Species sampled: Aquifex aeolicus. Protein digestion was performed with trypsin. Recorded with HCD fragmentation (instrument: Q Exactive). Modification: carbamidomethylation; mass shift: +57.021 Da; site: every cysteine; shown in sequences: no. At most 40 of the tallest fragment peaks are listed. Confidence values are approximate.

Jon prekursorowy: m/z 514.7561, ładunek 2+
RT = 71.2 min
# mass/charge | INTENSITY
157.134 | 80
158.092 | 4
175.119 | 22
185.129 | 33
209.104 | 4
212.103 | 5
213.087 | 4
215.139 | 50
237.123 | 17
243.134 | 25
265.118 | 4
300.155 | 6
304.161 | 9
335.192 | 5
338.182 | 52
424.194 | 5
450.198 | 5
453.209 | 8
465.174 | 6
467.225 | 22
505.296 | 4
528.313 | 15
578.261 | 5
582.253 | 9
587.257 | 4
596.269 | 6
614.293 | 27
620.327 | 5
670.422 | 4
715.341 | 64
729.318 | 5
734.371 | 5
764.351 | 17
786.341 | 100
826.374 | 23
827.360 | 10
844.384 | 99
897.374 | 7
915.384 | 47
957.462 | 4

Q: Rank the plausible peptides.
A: {"ALETFYER": "99%"}

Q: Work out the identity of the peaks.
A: [(157.134, "a2"), (158.092, "y1-NH3"), (175.119, "y1"), (185.129, "b2"), (304.161, "y2"), (450.198, "y3-NH3"), (467.225, "y3"), (614.293, "y4"), (715.341, "y5"), (826.374, "y6-H2O"), (827.360, "y6-NH3"), (844.384, "y6"), (957.462, "y7")]
Probable co-eluting peptide: IEGFEDYR, 2+, precursor 514.74. Ions: b2 243.134, b3 300.155, y2 338.182, y3 453.209, y4 582.253, y5 729.318, y6 786.341, y7 915.384